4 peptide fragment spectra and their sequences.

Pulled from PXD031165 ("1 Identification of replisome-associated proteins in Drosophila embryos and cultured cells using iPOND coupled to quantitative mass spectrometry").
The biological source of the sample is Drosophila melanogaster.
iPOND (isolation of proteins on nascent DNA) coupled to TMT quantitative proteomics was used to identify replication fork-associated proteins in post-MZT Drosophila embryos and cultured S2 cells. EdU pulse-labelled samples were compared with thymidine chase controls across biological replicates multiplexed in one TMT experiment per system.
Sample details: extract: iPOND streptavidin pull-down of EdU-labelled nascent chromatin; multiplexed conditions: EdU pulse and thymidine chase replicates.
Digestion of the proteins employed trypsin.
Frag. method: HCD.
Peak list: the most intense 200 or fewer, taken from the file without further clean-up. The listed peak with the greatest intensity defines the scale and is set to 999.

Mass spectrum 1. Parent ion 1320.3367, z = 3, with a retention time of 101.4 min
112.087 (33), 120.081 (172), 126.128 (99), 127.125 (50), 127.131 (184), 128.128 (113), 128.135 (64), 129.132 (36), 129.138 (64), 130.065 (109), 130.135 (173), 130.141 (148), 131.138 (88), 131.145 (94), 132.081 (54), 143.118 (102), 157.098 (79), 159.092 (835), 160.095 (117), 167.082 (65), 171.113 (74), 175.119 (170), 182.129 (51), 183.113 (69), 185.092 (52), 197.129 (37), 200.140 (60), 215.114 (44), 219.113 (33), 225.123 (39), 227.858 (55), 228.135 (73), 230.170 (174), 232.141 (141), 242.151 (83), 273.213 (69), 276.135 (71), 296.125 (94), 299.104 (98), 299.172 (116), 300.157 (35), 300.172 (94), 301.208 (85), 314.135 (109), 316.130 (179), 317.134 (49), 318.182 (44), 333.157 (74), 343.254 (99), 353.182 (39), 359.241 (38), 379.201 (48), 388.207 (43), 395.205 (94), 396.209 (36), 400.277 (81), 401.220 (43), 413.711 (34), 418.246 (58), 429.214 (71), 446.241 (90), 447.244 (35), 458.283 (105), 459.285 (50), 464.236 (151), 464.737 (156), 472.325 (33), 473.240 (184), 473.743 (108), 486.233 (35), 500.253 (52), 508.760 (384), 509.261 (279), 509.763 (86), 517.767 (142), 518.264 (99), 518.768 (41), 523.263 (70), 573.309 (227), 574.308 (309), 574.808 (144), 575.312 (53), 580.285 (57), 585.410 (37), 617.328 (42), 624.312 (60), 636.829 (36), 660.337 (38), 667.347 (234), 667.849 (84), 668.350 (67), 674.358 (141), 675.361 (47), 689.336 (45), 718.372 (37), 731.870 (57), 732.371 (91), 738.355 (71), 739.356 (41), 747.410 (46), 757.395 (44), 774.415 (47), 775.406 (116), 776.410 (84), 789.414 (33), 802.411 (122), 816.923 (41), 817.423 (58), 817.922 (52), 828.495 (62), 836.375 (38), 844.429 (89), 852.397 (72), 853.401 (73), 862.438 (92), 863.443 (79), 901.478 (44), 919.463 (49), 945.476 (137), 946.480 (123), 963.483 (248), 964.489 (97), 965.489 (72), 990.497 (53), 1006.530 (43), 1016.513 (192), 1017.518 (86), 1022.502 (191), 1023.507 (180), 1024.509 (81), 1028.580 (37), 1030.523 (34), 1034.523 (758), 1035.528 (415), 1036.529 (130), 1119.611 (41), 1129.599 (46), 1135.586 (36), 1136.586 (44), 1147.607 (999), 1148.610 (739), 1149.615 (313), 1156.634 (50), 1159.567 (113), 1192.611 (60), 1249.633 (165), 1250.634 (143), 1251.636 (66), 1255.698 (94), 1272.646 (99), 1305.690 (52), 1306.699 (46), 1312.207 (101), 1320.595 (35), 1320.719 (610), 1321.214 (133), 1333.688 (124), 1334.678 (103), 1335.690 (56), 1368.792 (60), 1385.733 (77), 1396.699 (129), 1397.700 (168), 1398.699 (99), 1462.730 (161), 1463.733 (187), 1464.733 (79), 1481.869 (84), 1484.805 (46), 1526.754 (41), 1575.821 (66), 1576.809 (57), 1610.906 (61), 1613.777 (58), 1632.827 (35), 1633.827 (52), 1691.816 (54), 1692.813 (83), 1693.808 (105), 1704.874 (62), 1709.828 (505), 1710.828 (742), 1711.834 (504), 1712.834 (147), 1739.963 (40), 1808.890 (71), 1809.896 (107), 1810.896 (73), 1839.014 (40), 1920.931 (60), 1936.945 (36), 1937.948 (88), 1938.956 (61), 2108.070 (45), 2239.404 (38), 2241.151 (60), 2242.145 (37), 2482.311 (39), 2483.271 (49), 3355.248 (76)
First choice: [+229.1629]-IDDTTSTALWELGAFGIQVPSEFGGLGLNNTQYGR with an M+2 precursor
Assignment confidence: confident
Not ruled out: nothing close
Mods: a TMT 6/10/11-plex tag on the N-terminus | Monoisotopic mass: 3955.9795 Da | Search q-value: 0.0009 | Observed mass: 3957.988 Da (M+2 peak)
Fragment ions:
1147.607 b9
159.092 W immonium
1034.523 b8
1710.828 y16 isotope
1148.610 b9 isotope
1709.828 y16
1711.834 y16 2nd isotope
1035.528 b8 isotope
1149.615 b9 2nd isotope
574.308 b3 isotope
963.483 b7
573.309 b3
1016.513 b8-H2O
1022.502 y9
1463.733 b11 isotope
127.131 reporter ion
1023.507 y9 isotope
316.130 int(WE)
230.170 intact tag
130.135 reporter ion
120.081 F immonium
175.119 y1
1397.700 y13 isotope
1249.633 y12
1462.730 b11
130.141 reporter ion
1712.834 y16 3rd isotope
1250.634 y12 isotope
674.358 b4
232.141 y2
945.476 b7-H2O
1036.529 b8 2nd isotope
1396.699 y13
1333.688 b10
946.480 b7-H2O isotope
160.095 W immonium isotope
299.172 int(GIQ)
775.406 b5
128.128 reporter ion
314.135 int(PSE)
1809.896 y17 isotope
458.283 b2
1693.808 y16-NH3 isotope
143.118 int(LG-CO)
1398.699 y13 2nd isotope
343.254 b1
126.128 reporter ion
964.489 b7 isotope
296.125 int(PSE-H2O)
300.172 int(LW)
131.145 reporter ion
395.205 y3
862.438 b6
446.241 int(FGIQ)
844.429 b6-H2O
1937.948 y18 isotope
131.138 reporter ion
1017.518 b8-H2O isotope
776.410 b5 isotope
1692.813 y16-NH3
242.151 int(IQ)
1024.509 y9 2nd isotope
863.443 b6 isotope
157.098 int(PS-CO)
1464.733 b11 2nd isotope
171.113 int(LG)
333.157 int(GAFG)
853.401 y7 isotope
228.135 int(QV)
1810.896 y17 2nd isotope
852.397 y7
965.489 b7 2nd isotope
429.214 int(LWE)
276.135 int(GAF)
1808.890 y17
738.355 y6
523.263 y4
1575.821 b12
1251.636 y12 2nd isotope
167.082 int(PS-H2O)
128.135 reporter ion
129.138 reporter ion
1938.956 y18 2nd isotope
200.140 int(QV-CO)
1192.611 y11
624.312 y5
1691.816 y16-H2O
575.312 b3 2nd isotope
1305.690 a10
500.253 int(ALWE)
185.092 int(PS)
1633.827 y31-NH3++
127.125 reporter ion
459.285 b2 isotope
317.134 int(WE) isotope
675.361 b4 isotope
747.410 a5
1129.599 b9-H2O
1306.699 a10 isotope
318.182 int(FGI)
215.114 y2-NH3
757.395 b5-H2O
1136.586 y10 isotope
1006.530 a8
1119.611 a9
739.356 y6 isotope
197.129 int(VP)
1135.586 y10
129.132 reporter ion
1936.945 y18
396.209 y3 isotope
447.244 int(FGIQ) isotope
486.233 int(WELG)
1632.827 b13
300.157 int(ELG)
219.113 int(AF)
112.087 R-NH3 immonium

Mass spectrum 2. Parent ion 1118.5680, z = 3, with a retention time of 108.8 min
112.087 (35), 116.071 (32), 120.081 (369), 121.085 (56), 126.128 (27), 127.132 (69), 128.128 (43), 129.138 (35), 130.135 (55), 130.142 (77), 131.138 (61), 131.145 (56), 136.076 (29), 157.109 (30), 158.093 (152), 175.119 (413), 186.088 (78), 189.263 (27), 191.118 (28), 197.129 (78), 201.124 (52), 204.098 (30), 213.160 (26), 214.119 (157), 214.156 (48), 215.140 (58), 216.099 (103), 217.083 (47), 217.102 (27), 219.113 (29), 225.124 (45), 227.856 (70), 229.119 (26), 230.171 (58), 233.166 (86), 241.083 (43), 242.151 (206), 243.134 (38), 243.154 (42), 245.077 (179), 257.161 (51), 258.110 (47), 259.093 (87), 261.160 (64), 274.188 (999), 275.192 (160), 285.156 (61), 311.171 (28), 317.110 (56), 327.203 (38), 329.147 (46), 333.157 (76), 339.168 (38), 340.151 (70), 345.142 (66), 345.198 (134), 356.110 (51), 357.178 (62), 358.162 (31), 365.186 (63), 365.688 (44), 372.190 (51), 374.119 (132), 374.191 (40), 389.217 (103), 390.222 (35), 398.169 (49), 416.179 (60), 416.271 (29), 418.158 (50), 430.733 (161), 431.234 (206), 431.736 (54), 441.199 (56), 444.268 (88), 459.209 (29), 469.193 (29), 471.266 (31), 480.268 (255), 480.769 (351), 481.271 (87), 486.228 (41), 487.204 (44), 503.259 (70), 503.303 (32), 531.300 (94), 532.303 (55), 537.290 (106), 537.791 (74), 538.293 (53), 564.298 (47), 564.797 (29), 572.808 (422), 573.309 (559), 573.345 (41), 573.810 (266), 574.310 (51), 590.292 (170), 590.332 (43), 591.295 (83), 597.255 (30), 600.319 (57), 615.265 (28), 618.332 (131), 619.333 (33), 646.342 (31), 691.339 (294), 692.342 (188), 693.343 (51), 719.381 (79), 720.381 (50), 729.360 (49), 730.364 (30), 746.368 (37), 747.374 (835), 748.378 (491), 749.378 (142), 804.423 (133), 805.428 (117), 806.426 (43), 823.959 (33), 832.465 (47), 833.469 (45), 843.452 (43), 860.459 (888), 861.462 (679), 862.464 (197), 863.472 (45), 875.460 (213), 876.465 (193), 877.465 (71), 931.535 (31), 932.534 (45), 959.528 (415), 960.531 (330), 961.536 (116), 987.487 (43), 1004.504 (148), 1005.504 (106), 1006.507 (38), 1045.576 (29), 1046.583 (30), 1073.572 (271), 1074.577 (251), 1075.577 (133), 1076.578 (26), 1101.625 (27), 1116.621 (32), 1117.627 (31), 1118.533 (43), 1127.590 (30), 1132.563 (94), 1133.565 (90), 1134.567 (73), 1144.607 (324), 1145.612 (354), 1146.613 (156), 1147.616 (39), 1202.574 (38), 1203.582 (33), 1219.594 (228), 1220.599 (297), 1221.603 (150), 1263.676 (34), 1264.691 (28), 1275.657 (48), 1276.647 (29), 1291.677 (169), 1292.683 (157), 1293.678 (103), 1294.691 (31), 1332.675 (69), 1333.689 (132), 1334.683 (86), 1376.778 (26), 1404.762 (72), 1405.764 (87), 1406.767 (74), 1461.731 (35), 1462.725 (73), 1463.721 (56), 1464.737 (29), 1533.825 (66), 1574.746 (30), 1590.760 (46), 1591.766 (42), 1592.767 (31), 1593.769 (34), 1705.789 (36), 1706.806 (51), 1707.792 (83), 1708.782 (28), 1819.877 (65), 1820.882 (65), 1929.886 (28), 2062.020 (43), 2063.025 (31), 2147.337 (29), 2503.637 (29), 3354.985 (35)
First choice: [+229.1629]-DVSSELVNAFLQLDEEISQEALTSNDVR with an M+3 precursor
Assignment confidence: confident
Not ruled out: nothing close
Mods: a TMT 6/10/11-plex tag on the N-terminus | Monoisotopic mass: 3349.6728 Da | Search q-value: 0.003 | Observed mass: 3352.682 Da (M+3 peak)
Fragment ions:
274.188 y2
860.459 b6
747.374 b5
861.462 b6 isotope
748.378 b5 isotope
959.528 b7
175.119 y1
120.081 F immonium
1145.612 b9 isotope
960.531 b7 isotope
1144.607 b9
1220.599 y11 isotope
691.339 y6
1073.572 b8
1074.577 b8 isotope
1219.594 y11
875.460 y8
242.151 int(LQ)
862.464 b6 2nd isotope
876.465 y8 isotope
692.342 y6 isotope
245.077 int(DE)
590.292 y5
1291.677 b10
275.192 y2 isotope
1292.683 b10 isotope
214.119 int(VN)
1146.613 b9 2nd isotope
158.093 y1-NH3
1221.603 y11 2nd isotope
1004.504 y9
749.378 b5 2nd isotope
345.198 b1
804.423 y7
1075.577 b8 2nd isotope
374.119 int(DEE)
1333.689 y12 isotope
618.332 b4
805.428 y7 isotope
961.536 b7 2nd isotope
1005.504 y9 isotope
1293.678 b10 2nd isotope
216.099 int(SQ)
389.217 y3
531.300 b3
1132.563 y10
1133.565 y10 isotope
444.268 b2
259.093 int(EE)
1405.764 b11 isotope
1334.683 y12 2nd isotope
233.166 int(FL-CO)
591.295 y5 isotope
719.381 a5
186.088 int(NA)
197.129 int(LT-H2O)
130.142 reporter ion
333.157 int(NAF)
1406.767 b11 2nd isotope
1134.567 y10 2nd isotope
1462.725 y13 isotope
1404.762 b11
877.465 y8 2nd isotope
503.259 y4
340.151 int(LDE-H2O)
127.132 reporter ion
1332.675 y12
345.142 int(SQE)
261.160 int(FL)
357.178 int(QLD)
131.138 reporter ion
285.156 int(VNA)
416.179 int(SQEA)
230.171 intact tag
215.140 int(LT)
600.319 b4-H2O
131.145 reporter ion
317.110 int(SND)
1463.721 y13 2nd isotope
121.085 F immonium isotope
130.135 reporter ion
532.303 b3 isotope
201.124 int(IS)
372.190 y3-NH3
257.161 y2-NH3
356.110 int(DEE-H2O)
1706.806 y15 isotope
693.343 y6 2nd isotope
418.158 int(TSND)
720.381 a5 isotope
729.360 b5-H2O
214.156 int(LQ-CO)
832.465 a6
217.083 int(SE)
258.110 int(QE)
1590.760 y14
329.147 int(QEA)
225.124 int(EL-H2O)
932.534 a7 isotope
863.472 b6 3rd isotope
833.469 a6 isotope
487.204 int(LDEE)
128.128 reporter ion
241.083 int(EE-H2O)
806.426 y7 2nd isotope
243.154 int(LQ) isotope
1591.766 y14 isotope
486.228 y4-NH3
1147.616 b9 3rd isotope
1202.574 y11-NH3
243.134 int(EL)
327.203 int(LVN)
1006.507 y9 2nd isotope
1705.789 y15
390.222 y3 isotope
1461.731 y13
112.087 R-NH3 immonium
129.138 reporter ion
1593.769 y14 3rd isotope
1263.676 a10
1203.582 y11-NH3 isotope
619.333 b4 isotope
1116.621 a9
503.303 a3
1592.767 y14 2nd isotope
1117.627 a9 isotope
1294.691 b10 3rd isotope
931.535 a7
358.162 int(LDE)
1127.590 b9-NH3
1046.583 a8 isotope
730.364 b5-H2O isotope
157.109 y1-H2O
416.271 a2
459.209 int(EEIS)
1045.576 a8
219.113 int(AF)
191.118 int(AF-CO)
126.128 reporter ion
217.102 int(SQ) isotope
229.119 int(LD)
213.160 int(LV)
1076.578 b8 3rd isotope

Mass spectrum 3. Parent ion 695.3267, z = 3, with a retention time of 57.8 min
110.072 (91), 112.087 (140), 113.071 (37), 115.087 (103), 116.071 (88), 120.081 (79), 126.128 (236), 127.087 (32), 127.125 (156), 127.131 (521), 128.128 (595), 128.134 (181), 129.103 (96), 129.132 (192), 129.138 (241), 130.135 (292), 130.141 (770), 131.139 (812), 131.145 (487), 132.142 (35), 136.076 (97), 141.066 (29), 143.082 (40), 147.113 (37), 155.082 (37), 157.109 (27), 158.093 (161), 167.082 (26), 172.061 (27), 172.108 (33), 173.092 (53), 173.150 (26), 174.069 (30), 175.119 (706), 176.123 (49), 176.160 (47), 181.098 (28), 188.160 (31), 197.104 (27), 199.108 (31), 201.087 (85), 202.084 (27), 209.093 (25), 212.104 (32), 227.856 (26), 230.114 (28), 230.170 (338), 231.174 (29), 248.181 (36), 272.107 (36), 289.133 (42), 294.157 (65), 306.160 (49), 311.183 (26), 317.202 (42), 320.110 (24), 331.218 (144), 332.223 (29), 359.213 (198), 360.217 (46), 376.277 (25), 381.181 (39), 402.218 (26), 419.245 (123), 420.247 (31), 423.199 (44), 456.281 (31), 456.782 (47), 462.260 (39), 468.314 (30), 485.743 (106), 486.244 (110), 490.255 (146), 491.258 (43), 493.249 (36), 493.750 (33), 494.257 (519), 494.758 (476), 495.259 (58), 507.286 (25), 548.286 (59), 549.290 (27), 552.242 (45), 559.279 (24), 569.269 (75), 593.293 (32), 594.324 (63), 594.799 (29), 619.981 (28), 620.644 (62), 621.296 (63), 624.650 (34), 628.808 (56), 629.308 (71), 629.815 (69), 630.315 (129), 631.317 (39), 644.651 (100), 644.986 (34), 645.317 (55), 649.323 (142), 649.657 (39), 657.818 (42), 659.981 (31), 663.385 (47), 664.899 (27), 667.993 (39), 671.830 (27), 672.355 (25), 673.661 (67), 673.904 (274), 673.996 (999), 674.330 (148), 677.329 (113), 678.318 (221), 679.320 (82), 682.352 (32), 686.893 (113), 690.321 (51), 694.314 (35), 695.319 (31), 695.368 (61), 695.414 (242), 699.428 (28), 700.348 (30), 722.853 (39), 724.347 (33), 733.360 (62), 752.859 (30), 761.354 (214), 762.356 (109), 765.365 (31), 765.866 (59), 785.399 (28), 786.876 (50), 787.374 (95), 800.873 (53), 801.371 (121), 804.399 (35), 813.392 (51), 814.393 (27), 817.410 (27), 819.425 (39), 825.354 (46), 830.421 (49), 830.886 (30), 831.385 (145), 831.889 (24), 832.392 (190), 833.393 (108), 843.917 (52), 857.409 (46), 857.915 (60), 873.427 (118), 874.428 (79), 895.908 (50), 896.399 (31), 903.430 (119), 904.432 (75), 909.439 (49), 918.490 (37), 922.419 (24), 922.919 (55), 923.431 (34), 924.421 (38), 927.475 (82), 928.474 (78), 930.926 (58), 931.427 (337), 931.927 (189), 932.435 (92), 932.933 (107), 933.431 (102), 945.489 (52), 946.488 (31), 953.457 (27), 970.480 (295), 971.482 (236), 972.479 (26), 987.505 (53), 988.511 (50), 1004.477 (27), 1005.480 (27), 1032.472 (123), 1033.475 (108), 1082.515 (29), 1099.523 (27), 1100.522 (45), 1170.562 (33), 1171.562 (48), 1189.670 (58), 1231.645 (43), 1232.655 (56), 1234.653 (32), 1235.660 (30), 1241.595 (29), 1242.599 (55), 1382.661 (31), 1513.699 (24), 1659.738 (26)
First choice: [+229.1629]-EMMGM[+15.9949]AAEPGREELMR with an M+1 precursor
Assignment confidence: confident
Not ruled out: nothing close
Mods: a TMT 6/10/11-plex tag on the N-terminus and oxidation on M5 | Monoisotopic mass: 2081.9569 Da | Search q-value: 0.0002 | Observed mass: 2082.958 Da (M+1 peak)
Fragment ions:
673.996 p-CH4SO+++ isotope
131.139 reporter ion
130.141 reporter ion
175.119 y1
128.128 reporter ion
127.131 reporter ion
494.257 y8++
131.145 reporter ion
494.758 y8++ isotope
230.170 intact tag
970.480 y8-NH3
130.135 reporter ion
129.138 reporter ion
126.128 reporter ion
971.482 y8-NH3 isotope
678.318 b4
761.354 b5-CH4SO
359.213 b1
129.132 reporter ion
832.392 b6-CH4SO
128.134 reporter ion
158.093 y1-NH3
127.125 reporter ion
674.330 p-CH4SO+++ 2nd isotope
490.255 b2
331.218 a1
112.087 R-NH3 immonium
1032.472 b8-CH4SO
419.245 y3
903.430 b7-CH4SO
873.427 y7-NH3
677.329 y5
486.244 y8-NH3++ isotope
762.356 b5-CH4SO isotope
833.393 b6-CH4SO isotope
1033.475 b8-CH4SO isotope
485.743 y8-NH3++
679.320 b4 isotope
874.428 y7-NH3 isotope
904.432 b7-CH4SO isotope
569.269 int(PGREE)
673.661 p-CH4SO+++
621.296 b3
548.286 y4
495.259 y8++ 2nd isotope
1242.599 y11-NH3 isotope
987.505 y8
988.511 y8 isotope
176.123 y1 isotope
306.160 y2
1171.562 y10-NH3 isotope
360.217 b1 isotope
825.354 b5
1100.522 y9-NH3 isotope
491.258 b2 isotope
289.133 y2-NH3
462.260 a2
132.142 reporter ion isotope
1170.562 y10-NH3
682.352 int(PGREEL)
420.247 y3 isotope
231.174 intact tag isotope
332.223 a1 isotope
1241.595 y11-NH3
157.109 y1-H2O
549.290 y4 isotope
1099.523 y9-NH3
311.183 int(PGR)
402.218 y3-NH3
972.479 y8-NH3 2nd isotope
320.110 int(MMG)

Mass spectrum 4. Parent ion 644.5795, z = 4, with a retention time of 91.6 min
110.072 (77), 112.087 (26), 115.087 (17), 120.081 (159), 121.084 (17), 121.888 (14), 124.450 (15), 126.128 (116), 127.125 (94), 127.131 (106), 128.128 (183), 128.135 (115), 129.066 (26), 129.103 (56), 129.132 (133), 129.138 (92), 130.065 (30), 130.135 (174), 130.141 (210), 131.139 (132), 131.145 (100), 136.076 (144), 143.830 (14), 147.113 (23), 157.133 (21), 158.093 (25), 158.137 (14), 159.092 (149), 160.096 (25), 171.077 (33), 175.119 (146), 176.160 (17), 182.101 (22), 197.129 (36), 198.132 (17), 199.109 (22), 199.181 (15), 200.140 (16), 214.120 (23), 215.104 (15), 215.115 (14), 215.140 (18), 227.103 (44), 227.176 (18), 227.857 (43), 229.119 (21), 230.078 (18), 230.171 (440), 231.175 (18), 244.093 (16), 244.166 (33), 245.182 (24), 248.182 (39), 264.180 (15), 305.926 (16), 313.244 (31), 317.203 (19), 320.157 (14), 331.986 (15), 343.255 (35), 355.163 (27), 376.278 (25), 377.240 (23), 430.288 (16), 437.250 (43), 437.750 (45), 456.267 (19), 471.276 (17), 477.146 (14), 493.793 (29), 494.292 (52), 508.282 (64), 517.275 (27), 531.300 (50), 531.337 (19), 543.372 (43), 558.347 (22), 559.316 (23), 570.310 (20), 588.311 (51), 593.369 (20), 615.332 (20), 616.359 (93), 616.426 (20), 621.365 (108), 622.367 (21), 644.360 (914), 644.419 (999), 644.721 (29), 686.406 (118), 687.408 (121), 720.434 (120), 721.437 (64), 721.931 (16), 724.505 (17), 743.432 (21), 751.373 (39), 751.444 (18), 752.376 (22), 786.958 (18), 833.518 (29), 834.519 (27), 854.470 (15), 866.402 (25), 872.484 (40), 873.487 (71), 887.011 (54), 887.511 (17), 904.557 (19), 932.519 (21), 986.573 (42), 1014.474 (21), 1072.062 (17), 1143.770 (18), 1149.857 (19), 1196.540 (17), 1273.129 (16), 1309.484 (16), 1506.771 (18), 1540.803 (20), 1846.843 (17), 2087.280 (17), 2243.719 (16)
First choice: [+229.1629]-FMLVLASNTPEQFDYAINDR with an M+2 precursor
Assignment confidence: confident
Not ruled out: nothing close
Mods: a TMT 6/10/11-plex tag on the N-terminus | Monoisotopic mass: 2572.2835 Da | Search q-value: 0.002 | Observed mass: 2574.289 Da (M+2 peak)
Fragment ions:
230.171 intact tag
130.141 reporter ion
128.128 reporter ion
130.135 reporter ion
120.081 F immonium
175.119 y1
136.076 Y immonium
129.132 reporter ion
131.139 reporter ion
720.434 b4
126.128 reporter ion
128.135 reporter ion
621.365 b3
127.131 reporter ion
131.145 reporter ion
127.125 reporter ion
129.138 reporter ion
508.282 b2
721.437 b4 isotope
588.311 y5
751.373 y6
833.518 b5
517.275 y4
834.519 b5 isotope
355.163 int(PEQ)
112.087 R-NH3 immonium
158.093 y1-NH3
866.402 y7
377.240 b1
752.376 y6 isotope
622.367 b3 isotope
593.369 a3
904.557 b6
231.175 intact tag isotope
121.084 F immonium isotope